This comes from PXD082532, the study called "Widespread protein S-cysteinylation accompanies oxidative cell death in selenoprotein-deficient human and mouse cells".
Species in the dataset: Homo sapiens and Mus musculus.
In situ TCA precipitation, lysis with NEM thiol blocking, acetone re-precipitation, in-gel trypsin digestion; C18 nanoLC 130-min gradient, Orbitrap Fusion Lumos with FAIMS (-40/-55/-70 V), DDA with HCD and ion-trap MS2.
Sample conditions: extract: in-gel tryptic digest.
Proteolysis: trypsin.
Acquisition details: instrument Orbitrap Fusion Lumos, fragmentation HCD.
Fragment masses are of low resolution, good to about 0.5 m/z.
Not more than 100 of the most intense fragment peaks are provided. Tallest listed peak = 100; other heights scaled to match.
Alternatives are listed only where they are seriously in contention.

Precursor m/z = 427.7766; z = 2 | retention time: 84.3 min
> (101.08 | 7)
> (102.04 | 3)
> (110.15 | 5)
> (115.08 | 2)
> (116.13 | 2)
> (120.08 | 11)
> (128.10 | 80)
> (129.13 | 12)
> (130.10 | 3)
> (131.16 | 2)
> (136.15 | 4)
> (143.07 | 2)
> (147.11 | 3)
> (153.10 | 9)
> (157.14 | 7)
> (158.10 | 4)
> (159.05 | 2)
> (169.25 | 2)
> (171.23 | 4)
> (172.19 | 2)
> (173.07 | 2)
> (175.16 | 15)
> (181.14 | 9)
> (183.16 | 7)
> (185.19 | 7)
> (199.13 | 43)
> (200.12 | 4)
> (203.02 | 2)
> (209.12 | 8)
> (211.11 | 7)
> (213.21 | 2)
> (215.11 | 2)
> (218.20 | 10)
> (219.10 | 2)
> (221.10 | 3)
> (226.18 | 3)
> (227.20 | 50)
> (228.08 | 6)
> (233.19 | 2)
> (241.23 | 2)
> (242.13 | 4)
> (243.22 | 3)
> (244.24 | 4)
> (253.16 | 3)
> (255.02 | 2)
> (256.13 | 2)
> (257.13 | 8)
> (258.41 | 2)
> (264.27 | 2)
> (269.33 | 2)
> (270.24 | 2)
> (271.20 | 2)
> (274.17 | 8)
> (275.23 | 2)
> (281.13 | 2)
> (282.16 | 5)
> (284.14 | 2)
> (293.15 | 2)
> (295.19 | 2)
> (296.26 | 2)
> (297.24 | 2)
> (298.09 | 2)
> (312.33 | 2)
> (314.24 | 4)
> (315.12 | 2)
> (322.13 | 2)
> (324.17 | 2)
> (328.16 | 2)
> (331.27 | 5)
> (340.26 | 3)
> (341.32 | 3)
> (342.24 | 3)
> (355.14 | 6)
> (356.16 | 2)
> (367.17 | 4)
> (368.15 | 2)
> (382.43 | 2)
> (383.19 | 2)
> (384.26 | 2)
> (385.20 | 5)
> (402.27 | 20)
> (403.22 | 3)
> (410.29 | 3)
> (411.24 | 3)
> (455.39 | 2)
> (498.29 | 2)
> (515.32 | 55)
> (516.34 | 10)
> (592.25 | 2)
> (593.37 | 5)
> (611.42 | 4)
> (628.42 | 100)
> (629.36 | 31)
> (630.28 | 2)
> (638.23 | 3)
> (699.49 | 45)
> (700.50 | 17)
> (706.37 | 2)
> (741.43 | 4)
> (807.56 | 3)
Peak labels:
147.11,y1
244.24,y2
515.32,y4
628.42,y5
741.43,y6
227.20,b2
340.26,b3
226.18,y2-H2O
209.12,b2-H2O
593.37,b5-H2O
199.13,a2
516.34,y4 iso1
629.36,y5 iso1
Peptide matches:
1) ILLDRPK, probability 85%
2) ILTGPVVR, probability 5%
The evidence is split between these peptides.
PTMs: none; Precursor mass error: +0.1 ppm; Matched intensity: 41%; Cleavages seen: 5 of 6; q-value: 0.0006; Measured neutral mass: 853.539 Da; Stretches of unproven order: D4-R5